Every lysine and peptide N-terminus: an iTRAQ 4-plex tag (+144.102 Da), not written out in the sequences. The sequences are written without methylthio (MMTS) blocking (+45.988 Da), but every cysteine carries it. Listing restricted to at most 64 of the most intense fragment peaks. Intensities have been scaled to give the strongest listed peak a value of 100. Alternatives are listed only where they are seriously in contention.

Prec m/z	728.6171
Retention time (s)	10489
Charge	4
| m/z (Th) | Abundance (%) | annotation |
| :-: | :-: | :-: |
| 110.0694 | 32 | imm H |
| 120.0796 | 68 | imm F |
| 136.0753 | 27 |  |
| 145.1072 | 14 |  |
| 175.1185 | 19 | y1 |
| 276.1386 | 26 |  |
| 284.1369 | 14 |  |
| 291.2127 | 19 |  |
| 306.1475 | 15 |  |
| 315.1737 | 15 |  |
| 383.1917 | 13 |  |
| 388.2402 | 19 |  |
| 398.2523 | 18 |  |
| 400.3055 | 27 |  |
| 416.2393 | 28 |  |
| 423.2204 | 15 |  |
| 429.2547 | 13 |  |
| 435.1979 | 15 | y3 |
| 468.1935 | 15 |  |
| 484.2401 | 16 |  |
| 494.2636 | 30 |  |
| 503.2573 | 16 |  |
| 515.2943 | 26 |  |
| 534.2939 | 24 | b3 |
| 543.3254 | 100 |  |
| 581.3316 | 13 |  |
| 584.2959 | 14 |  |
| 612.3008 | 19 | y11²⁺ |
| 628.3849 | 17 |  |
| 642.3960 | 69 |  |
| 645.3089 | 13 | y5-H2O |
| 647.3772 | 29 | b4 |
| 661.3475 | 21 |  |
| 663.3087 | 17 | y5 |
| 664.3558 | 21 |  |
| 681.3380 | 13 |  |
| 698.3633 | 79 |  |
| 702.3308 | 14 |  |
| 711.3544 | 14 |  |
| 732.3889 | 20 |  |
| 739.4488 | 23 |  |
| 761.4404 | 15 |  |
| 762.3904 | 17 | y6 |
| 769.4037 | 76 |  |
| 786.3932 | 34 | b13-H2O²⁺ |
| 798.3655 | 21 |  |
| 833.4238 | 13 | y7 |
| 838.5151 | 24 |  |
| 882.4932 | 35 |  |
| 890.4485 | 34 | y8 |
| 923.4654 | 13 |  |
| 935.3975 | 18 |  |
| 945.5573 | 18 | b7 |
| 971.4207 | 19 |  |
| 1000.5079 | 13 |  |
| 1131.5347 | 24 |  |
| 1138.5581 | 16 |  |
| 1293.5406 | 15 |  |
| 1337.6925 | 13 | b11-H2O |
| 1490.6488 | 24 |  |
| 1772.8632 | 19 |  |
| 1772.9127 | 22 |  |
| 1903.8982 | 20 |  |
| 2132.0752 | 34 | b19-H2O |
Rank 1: FIEILNAHEGSFSVEGFGAVVEEMR
P(correct): 90%
Molecular formula: C128[13C]3H199N32[15N]O40S
Explained intensity: 26%
Bond coverage: 10 of 24
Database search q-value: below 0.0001
From protein: GTP cyclohydrolase FolE2 (folE2, A0A2W1K056)
Location: 69-93
Species: Acidithiobacillus ferrooxidans

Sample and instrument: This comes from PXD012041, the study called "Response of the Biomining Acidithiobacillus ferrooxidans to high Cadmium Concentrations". The specimen is from Acidithiobacillus ferrooxidans ATCC 53993. Recorded for this sample: strain: ATCC 53993; material: cells; itraq mix: control (114), adapted to 100 mM CdSO4 (115), 60 min shock in 75 mM CdSO4 (116). Protease: trypsin. Instrument used: TripleTOF 5600.